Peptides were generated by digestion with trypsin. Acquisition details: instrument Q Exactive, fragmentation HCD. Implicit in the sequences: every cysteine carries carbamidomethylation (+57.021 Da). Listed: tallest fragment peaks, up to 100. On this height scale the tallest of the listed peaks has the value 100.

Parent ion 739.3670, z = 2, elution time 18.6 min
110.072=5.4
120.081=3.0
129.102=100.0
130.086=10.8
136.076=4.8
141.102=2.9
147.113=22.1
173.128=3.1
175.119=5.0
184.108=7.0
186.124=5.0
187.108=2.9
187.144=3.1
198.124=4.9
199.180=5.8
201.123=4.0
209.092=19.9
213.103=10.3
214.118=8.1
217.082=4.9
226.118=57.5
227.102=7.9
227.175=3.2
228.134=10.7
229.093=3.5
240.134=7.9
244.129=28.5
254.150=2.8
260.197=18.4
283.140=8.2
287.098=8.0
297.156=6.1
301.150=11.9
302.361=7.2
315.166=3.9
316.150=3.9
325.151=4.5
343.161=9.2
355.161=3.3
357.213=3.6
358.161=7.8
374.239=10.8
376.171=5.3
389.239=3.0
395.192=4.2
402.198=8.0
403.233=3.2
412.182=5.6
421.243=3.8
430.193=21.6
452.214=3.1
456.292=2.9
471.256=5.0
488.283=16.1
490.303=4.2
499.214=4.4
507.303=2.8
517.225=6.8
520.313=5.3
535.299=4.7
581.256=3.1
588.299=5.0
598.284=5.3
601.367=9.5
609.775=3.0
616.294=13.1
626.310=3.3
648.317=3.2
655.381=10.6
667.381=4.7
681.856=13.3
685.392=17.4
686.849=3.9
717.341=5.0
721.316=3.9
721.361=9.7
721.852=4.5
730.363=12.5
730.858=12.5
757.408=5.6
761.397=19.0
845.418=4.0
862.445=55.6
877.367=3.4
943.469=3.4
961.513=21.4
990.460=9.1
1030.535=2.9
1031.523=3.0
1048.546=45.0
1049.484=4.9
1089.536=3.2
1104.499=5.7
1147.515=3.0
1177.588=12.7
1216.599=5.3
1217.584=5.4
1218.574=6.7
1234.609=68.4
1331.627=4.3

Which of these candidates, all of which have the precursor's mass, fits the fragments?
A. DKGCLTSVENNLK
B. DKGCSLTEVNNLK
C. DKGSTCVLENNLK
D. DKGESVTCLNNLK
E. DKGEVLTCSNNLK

Best fit: D

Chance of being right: 99%
Marked peaks: y1 +K = 147.11; y2 +L = 260.20; y3 +N = 374.24; y4 +N = 488.28; y5 +L = 601.37; y6 +C = 761.40; y7 +T = 862.45; y8 +V = 961.51; y9 +S = 1048.55; y10 +E = 1177.59; y11 +G = 1234.61; y12(2+) +K = 681.86; b2 +DK = 244.13; b3 +G = 301.15; b4 +E = 430.19; b5 +S = 517.23; b6 +V = 616.29; b7 +T = 717.34; b8 +C = 877.37; b9 +L = 990.46; b10 +N = 1104.50; b11(2+) +N = 609.78; b12 +L = 1331.63; y1-18 = 129.10; y1-17 = 130.09; y3-17 = 357.21; y4-17 = 471.26; y7-17 = 845.42; y9-18 = 1030.54; y9-17 = 1031.52; y11-18 = 1216.60; y11-17 = 1217.58; b2-18 = 226.12; b2-17 = 227.10; b3-18 = 283.14; b4-18 = 412.18; b5-18 = 499.21; b6-18 = 598.28; a4 = 402.20; a6 = 588.30; p-18(2+) = 730.36; p-17(2+) = 730.86; int. VT-28 = 173.13; int. KG = 186.12; int. SV = 187.11; int. VT = 201.12; int. ES = 217.08; int. LN = 228.13; int. NN = 229.09; int. KGE-18 = 297.16; int. KGE = 315.17; int. ESV = 316.15